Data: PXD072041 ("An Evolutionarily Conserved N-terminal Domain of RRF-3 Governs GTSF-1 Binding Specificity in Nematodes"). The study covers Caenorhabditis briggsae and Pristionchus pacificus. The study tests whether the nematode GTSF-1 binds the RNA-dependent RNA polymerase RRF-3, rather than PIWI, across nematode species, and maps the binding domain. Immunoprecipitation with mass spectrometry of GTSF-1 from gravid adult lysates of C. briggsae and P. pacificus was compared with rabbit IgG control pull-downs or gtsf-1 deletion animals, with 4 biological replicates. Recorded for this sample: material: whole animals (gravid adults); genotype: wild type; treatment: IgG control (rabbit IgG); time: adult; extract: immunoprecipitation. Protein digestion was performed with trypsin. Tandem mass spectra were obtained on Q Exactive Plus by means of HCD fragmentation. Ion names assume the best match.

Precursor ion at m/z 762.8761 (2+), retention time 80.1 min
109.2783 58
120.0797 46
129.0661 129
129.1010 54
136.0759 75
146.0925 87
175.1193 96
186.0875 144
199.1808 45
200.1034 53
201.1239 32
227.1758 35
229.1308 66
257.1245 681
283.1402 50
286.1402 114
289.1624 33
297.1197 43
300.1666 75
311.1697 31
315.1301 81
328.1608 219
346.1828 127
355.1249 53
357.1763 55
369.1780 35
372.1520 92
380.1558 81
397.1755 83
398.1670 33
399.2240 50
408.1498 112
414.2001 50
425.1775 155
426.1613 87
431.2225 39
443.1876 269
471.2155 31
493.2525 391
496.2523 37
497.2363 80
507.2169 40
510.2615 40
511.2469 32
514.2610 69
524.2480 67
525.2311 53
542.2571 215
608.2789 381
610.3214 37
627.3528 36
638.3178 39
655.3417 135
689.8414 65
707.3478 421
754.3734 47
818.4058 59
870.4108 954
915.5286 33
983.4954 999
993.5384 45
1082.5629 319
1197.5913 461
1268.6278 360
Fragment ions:
- 175.12: y1
- 289.16: y2
- 346.18: y3
- 493.25: y4
- 608.28: y5
- 707.35: y6
- 870.41: y7
- 983.50: y8
- 1082.56: y9
- 1197.59: y10
- 1268.63: y11
- 129.07: b2
- 257.12: b3
- 328.16: b4
- 443.19: b5
- 542.26: b6
- 655.34: b7
- 818.41: b8
- 689.84: y12-18^2+
- 425.18: b5-18
- 426.16: b5-17
- 524.25: b6-18
- 525.23: b6-17
- 638.32: b7-17
- 229.13: a3
- 300.17: a4
- 514.26: a6
- 186.09: int GQ
- 200.10: int QA
- 286.14: int ADV
- 315.13: int QAD
- 372.15: int GQAD
- 399.22: int ADVL
- 414.20: int QADV
- 120.08: F immonium
- 136.08: Y immonium
Peptide matches:
* AGQADVLYVDFGNR [99%]
Mods: none; Elemental formula: C67H101N19O22; Share of listed intensity explained: 85%; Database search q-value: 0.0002; Protein: Staphylococcal nuclease domain-containing protein 1 (WBGene00092442, A0A2A6B5U6); Position in protein: 1282-1295; Protein's organism: Pristionchus pacificus; Order not fixed by the main ion series: A1-G2